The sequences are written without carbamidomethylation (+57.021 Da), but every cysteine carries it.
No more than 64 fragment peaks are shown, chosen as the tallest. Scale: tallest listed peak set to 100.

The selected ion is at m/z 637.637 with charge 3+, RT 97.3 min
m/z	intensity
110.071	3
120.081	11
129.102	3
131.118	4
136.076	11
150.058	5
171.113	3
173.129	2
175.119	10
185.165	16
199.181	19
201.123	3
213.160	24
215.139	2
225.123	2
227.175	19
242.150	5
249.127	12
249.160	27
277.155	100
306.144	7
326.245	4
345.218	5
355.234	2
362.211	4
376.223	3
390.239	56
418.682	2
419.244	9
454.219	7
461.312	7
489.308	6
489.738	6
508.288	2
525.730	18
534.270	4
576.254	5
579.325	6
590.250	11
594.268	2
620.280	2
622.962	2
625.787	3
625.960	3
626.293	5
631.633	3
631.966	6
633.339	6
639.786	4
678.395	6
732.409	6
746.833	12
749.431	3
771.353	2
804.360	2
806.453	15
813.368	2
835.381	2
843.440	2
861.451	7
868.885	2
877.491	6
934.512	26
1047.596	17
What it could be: {"LQQTQAQVDEVVDIMR and a calcium ion in place of two protons (+37.947 Da), position not fixed by the fragments": "40%"}
Measured neutral mass: 1909.889 Da
Identified fragments: [(175.119, "y1 +R"), (419.244, "y3 +IM"), (534.270, "y4 +D"), (633.339, "y5 +V"), (732.409, "y6 +V"), (861.451, "y7 +E"), (771.353, "y13^2+"), (835.381, "y14^2+ +Q"), (242.150, "b2 +LQ"), (843.440, "y7-H2O"), (225.123, "b2-NH3"), (631.633, "parent-H2O^3+"), (631.966, "parent-NH3^3+")]

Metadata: This sample is of Bos taurus origin. Rod outer segments in LiP buffer, calmodulin titration, 5 min proteinase K or water, boiled, deoxycholate, TCEP/iodoacetamide, trypsin/Lys-C, C18 cleanup; Easy-nLC 1200 C18 120 min gradient, Orbitrap Exploris 480, 41-window DIA; pooled DDA for library. Conditions of this sample: material: rod outer segment membranes. Proteolysis: trypsin. Acquisition: HCD on Orbitrap Exploris 480.